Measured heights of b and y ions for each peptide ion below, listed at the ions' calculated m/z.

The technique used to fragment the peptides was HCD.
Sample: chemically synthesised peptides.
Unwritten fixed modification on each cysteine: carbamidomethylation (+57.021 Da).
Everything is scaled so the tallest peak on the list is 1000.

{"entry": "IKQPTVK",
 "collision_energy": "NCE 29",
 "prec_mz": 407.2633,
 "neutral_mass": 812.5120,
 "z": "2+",
 "mz_array": [147.113, 242.186, 246.181, 350.721, 370.245, 444.282, 572.340, 700.435],
 "intensity_array": [513, 404, 139, 952, 353, 1000, 358, 661],
 "annotation": ["y1", "b2", "y2", "y6^2", "b3", "y4", "y5", "y6"]}

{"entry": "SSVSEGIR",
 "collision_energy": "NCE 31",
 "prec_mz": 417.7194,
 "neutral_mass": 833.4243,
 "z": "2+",
 "mz_array": [175.071, 175.119, 274.140, 281.153, 288.203, 330.687, 345.224, 361.172, 474.267, 561.299, 660.367, 747.400],
 "intensity_array": [150, 148, 16, 7, 12, 3, 189, 7, 161, 1000, 331, 37],
 "annotation": ["b2", "y1", "b3", "y5^2", "y2", "y6^2", "y3", "b4", "y4", "y5", "y6", "y7"]}

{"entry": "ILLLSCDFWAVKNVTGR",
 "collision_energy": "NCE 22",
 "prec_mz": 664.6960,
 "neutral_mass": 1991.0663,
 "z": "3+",
 "mz_array": [175.119, 227.175, 333.188, 337.701, 340.259, 422.754, 453.344, 515.793, 540.376, 546.299, 646.841, 674.394, 726.856, 770.372, 826.914, 844.500, 883.456, 939.998],
 "intensity_array": [5, 583, 9, 11, 302, 13, 75, 11, 18, 16, 18, 8, 113, 668, 558, 10, 1000, 93],
 "annotation": ["y1", "b2", "y3", "y6^2", "b3", "y8^2", "b4", "y9^2", "b5", "y5", "y11^2", "y6", "y12^2", "y13^2", "y14^2", "y8", "y15^2", "y16^2"]}

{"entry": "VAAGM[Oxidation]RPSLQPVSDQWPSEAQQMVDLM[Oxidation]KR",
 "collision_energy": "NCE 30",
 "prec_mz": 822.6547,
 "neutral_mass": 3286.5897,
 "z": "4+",
 "mz_array": [171.113, 175.119, 242.150, 303.214, 393.700, 450.242, 450.249, 514.271, 516.922, 562.798, 563.333, 602.308, 612.332, 618.315, 678.360, 682.837, 726.353, 754.361, 774.879, 777.429, 786.393, 867.919, 870.430, 899.477, 908.469, 931.948, 989.461, 1027.535, 1032.978, 1036.528, 1039.835, 1063.514, 1082.512, 1131.038, 1164.586, 1223.656, 1235.624, 1548.751],
 "intensity_array": [385, 101, 91, 25, 35, 61, 61, 278, 61, 148, 108, 63, 64, 57, 131, 30, 60, 188, 1000, 147, 136, 259, 68, 206, 115, 46, 58, 564, 261, 70, 86, 40, 42, 243, 50, 42, 55, 186],
 "annotation": ["b2", "y1", "b3", "y2", "b8^2", "b9^2", "y3", "b10^2", "y13^3", "b11^2", "y4", "b6", "b12^2", "y10^2", "y5", "y11^2", "y12^2", "y19^3", "y13^2", "y6", "b8", "y14^2", "b16^2", "b9", "y7", "y15^2", "y16^2", "b10", "y17^2", "y8", "y27^3", "y28^3", "y18^2", "y19^2", "y9", "b12", "y10", "y13"]}

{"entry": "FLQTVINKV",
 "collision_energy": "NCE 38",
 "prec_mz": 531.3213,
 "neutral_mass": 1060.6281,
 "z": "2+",
 "mz_array": [118.086, 246.181, 261.160, 360.224, 389.218, 572.377, 702.419, 801.483, 816.461],
 "intensity_array": [26, 46, 33, 48, 10, 11, 53, 1000, 19],
 "annotation": ["y1", "y2", "b2", "y3", "b3", "y5", "b6", "y7", "b7"]}

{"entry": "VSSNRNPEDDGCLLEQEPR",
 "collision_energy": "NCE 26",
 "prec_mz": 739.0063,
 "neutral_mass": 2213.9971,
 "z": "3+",
 "mz_array": [175.119, 187.108, 272.172, 329.661, 329.667, 378.193, 386.203, 401.214, 442.745, 500.228, 522.761, 529.273, 544.284, 551.271, 557.742, 586.252, 658.315, 658.327, 666.268, 722.810, 730.820, 755.379, 771.400, 779.346, 779.352, 843.873, 884.484, 907.902, 914.418, 971.440, 972.424, 999.449, 1014.956, 1044.514, 1058.472, 1101.536, 1114.476, 1171.497, 1216.563, 1331.528, 1444.612, 1557.685, 1557.696],
 "intensity_array": [21, 68, 342, 23, 23, 9, 56, 121, 44, 54, 50, 317, 49, 14, 83, 97, 1000, 1000, 319, 208, 14, 14, 816, 181, 181, 40, 346, 23, 19, 26, 40, 72, 177, 75, 148, 64, 54, 83, 46, 158, 57, 20, 20],
 "annotation": ["y1", "b2", "y2", "y5^2", "b6^2", "b7^2", "y6^2", "y3", "y7^2", "b9^2", "y8^2", "y4", "b5", "y9^2", "b10^2", "b11^2", "y5", "b6", "b12^2", "b13^2", "y12^2", "b7", "y6", "y13^2", "b14^2", "b15^2", "y7", "b16^2", "y15^2", "y16^2", "b17^2", "b9", "y17^2", "y8", "y18^2", "y9", "b10", "b11", "y10", "b12", "b13", "y13", "b14"]}

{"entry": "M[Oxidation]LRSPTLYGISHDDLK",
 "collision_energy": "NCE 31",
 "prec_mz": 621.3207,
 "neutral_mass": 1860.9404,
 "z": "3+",
 "mz_array": [147.113, 260.197, 261.127, 357.674, 408.226, 442.727, 490.251, 524.259, 627.310, 702.360, 714.342, 744.369, 801.883, 815.444, 827.426, 884.447, 978.508, 1035.529, 1047.510],
 "intensity_array": [562, 773, 69, 58, 64, 114, 66, 234, 106, 708, 631, 179, 942, 1000, 222, 809, 98, 469, 320],
 "annotation": ["y1", "y2", "b2", "y6^2", "b7^2", "y8^2", "y4", "y9^2", "y5", "b6", "y6", "b13^2", "b14^2", "b7", "y7", "y8", "b8", "b9", "y9"]}

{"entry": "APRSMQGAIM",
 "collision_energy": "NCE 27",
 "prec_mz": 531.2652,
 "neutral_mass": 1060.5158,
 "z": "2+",
 "mz_array": [150.058, 263.142, 325.198, 336.168, 364.679, 391.201, 400.198, 456.740, 495.747, 519.260, 543.271, 671.329, 728.351, 799.388, 912.472],
 "intensity_array": [274, 230, 12, 5, 121, 57, 387, 72, 6, 7, 22, 69, 124, 1000, 286],
 "annotation": ["y1", "y2", "b3", "b6^2", "b7^2", "y4", "b8^2", "b9^2", "y9^2", "y5", "b5", "b6", "b7", "b8", "b9"]}

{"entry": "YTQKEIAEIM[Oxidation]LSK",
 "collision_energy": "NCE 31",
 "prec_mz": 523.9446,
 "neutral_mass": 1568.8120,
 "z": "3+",
 "mz_array": [147.113, 234.145, 265.118, 304.178, 325.661, 347.229, 382.203, 393.177, 404.218, 494.264, 521.272, 589.328, 607.348, 650.314, 653.358, 703.882, 736.391, 763.398, 807.428, 834.436, 920.512, 963.478, 1049.555, 1177.650],
 "intensity_array": [215, 367, 392, 152, 135, 324, 29, 36, 100, 544, 137, 395, 899, 699, 121, 631, 900, 329, 1000, 153, 253, 213, 312, 102],
 "annotation": ["y1", "y2", "b2", "y5^2", "b5^2", "y3", "b6^2", "b3", "y7^2", "y4", "b4", "y10^2", "y5", "b5", "y11^2", "y12^2", "y6", "b6", "y7", "b7", "y8", "b8", "y9", "y10"]}

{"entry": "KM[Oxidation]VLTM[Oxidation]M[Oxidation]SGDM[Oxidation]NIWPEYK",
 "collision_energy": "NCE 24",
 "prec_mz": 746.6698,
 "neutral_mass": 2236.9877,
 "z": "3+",
 "mz_array": [147.113, 276.138, 310.176, 375.206, 442.208, 485.724, 488.290, 536.271, 571.748, 589.338, 606.274, 645.266, 702.287, 722.351, 751.818, 758.829, 835.435, 851.869, 883.409, 949.478, 1096.513, 1142.489, 1211.540, 1268.562, 1355.594, 1516.651],
 "intensity_array": [90, 28, 145, 52, 66, 27, 127, 1000, 63, 58, 34, 33, 196, 597, 27, 453, 68, 135, 56, 96, 54, 55, 42, 67, 51, 28],
 "annotation": ["y1", "b2", "y2", "b3", "b7^2", "b8^2", "b4", "y4", "b10^2", "b5", "y9^2", "b11^2", "b12^2", "y5", "y12^2", "b13^2", "y6", "b14^2", "b7", "y7", "y8", "b10", "y9", "y10", "y11", "b13"]}

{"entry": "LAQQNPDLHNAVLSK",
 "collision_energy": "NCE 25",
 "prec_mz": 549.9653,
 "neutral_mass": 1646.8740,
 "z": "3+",
 "mz_array": [147.113, 185.128, 234.145, 313.187, 347.229, 384.722, 441.264, 498.777, 517.334, 547.304, 555.289, 604.325, 631.377, 651.333, 668.354, 707.875, 732.384, 767.902, 881.520, 1093.600, 1207.643],
 "intensity_array": [39, 499, 115, 160, 89, 91, 471, 51, 28, 983, 84, 645, 145, 86, 734, 34, 916, 1000, 43, 205, 41],
 "annotation": ["y1", "b2", "y2", "b3", "y3", "y7^2", "y8^2", "y9^2", "y5", "y10^2", "b5", "y11^2", "y6", "b12^2", "y12^2", "b13^2", "y13^2", "y14^2", "y8", "y10", "y11"]}

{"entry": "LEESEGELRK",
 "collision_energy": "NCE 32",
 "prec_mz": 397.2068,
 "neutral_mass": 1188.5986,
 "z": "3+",
 "mz_array": [147.113, 208.653, 243.134, 273.174, 301.685, 303.214, 366.206, 372.177, 409.722, 416.298, 459.209, 538.765, 545.341, 602.362, 731.405, 818.437, 947.479],
 "intensity_array": [90, 35, 217, 9, 208, 160, 91, 18, 361, 518, 11, 104, 159, 1000, 291, 468, 25],
 "annotation": ["y1", "y3^2", "b2", "y4^2", "y5^2", "y2", "y6^2", "b3", "y7^2", "y3", "b4", "y9^2", "y4", "y5", "y6", "y7", "y8"]}

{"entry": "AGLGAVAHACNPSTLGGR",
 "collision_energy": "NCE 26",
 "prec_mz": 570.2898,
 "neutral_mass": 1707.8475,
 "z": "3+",
 "mz_array": [129.066, 232.140, 242.150, 252.150, 289.162, 299.171, 344.193, 370.208, 401.214, 402.246, 454.724, 469.277, 481.230, 503.294, 511.745, 560.272, 585.278, 590.326, 603.788, 620.796, 670.330, 677.373, 687.378, 705.849, 734.360, 748.410, 790.902, 801.421, 819.412, 908.441, 961.452, 1022.484, 1032.489, 1169.548],
 "intensity_array": [29, 5, 74, 8, 75, 48, 150, 44, 16, 64, 5, 17, 4, 135, 38, 5, 85, 57, 11, 142, 179, 9, 173, 169, 1000, 17, 94, 35, 117, 20, 35, 73, 43, 11],
 "annotation": ["b2", "y2", "b3", "y5^2", "y3", "b4", "y7^2", "b5", "y8^2", "y4", "b10^2", "b6", "y9^2", "y5", "b11^2", "b12^2", "y11^2", "y6", "b13^2", "y12^2", "y13^2", "b8", "y7", "y14^2", "y15^2", "b9", "y16^2", "y8", "y17^2", "b10", "y9", "b11", "y10", "y11"]}